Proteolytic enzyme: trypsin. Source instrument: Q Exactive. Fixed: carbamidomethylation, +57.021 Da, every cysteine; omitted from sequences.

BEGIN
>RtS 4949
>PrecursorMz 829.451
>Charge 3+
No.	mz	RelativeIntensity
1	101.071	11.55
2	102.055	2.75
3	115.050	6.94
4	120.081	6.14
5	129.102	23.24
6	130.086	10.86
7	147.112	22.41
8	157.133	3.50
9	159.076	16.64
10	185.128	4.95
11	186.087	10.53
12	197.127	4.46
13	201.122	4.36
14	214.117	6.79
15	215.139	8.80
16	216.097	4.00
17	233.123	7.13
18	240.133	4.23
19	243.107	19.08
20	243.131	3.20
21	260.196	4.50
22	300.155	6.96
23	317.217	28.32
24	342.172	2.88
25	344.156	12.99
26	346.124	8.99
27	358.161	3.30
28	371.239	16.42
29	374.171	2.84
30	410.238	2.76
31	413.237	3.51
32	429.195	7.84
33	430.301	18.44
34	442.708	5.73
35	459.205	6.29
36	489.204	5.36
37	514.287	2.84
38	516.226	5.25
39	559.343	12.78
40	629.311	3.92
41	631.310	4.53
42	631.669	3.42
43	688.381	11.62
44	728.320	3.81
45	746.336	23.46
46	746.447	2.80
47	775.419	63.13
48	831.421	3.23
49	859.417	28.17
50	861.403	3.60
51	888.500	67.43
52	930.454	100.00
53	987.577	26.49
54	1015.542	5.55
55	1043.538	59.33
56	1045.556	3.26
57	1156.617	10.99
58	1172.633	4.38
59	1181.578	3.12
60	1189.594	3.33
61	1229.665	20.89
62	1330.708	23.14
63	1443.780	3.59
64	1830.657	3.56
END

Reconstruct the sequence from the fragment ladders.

In neutral form, the 3+ precursor at m/z 829.451 has a mass of 2485.331 Da.

y series, read from the C-terminus, beginning at water plus a proton (19.018):
y1 147.112: +128.094 = K
y2 260.196: +113.084 = L/I
y3 317.217: +57.021 = G
y4 430.301: +113.084 = L/I
y5 559.343: +129.042 = E
y6 688.381: +129.038 = E
y7 775.419: +87.038 = S
y8 888.500: +113.081 = L/I
y9 987.577: +99.077 = V
y(n) 1229.665: +242.088 = tentatively N + Q, order unknown
y(n) 1330.708: +101.043 = T
y(n) 1443.780: +113.072 = L/I
From the final y ion to the whole peptide (MH+): 1042.56 = a stretch of undetermined residues

b ions read from the N-terminal end; the starting point is a proton (1.007):
b(n) 631.310: +630.303 = a stretch of undetermined residues
b(n) 746.336: +115.026 = D
b(n) 859.417: +113.081 = L/I
b(n) 930.454: +71.037 = A
b(n) 1043.538: +113.084 = L/I
b(n) 1156.617: +113.079 = L/I

Combined: {630.303}DLALLT{242.088}VLSEELGLK. These steps give only the mass of each gap. L stands for leucine or isoleucine, which have the same mass.

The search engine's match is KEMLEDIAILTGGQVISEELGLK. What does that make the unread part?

630.303: KEMLE, 630.305 by calculation
242.088: GGQ, 242.102 by calculation
Peptide mass: 2485.335 Da (calculated).

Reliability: firm
Ions assigned: b8 (930.45); y8 (888.50); y7 (775.42); b9 (1043.54); y3 (317.22); b7 (859.42); y9 (987.58); b6 (746.34); y1-H2O (129.10); y13 (1330.71); y1 (147.11); y12 (1229.67); int(GGQ) (243.11); y4 (430.30); int(TG) (159.08); int(TGGQ) (344.16); y5 (559.34); y6 (688.38); imm. Q (101.07); b10 (1156.62); y1-NH3 (130.09); int(GQ) (186.09); int(SEE) (346.12); int(LT) (215.14); int(EDIA) (429.20); int(DIA) (300.16); int(GG) (115.05); int(ISEE) (459.21); a9 (1015.54); int(IA) (185.13); b5 (631.31); y2 (260.20); int(LT-H2O) (197.13); y11 (1172.63); int(IS) (201.12); b2-H2O (240.13); int(TGG) (216.10); b6-H2O (728.32); y14 (1443.78); int(DIAI) (413.24); int(IA-CO) (157.13); int(LED) (358.16); a7 (831.42); int(LE) (243.13); int(EML) (374.17); imm. E (102.06)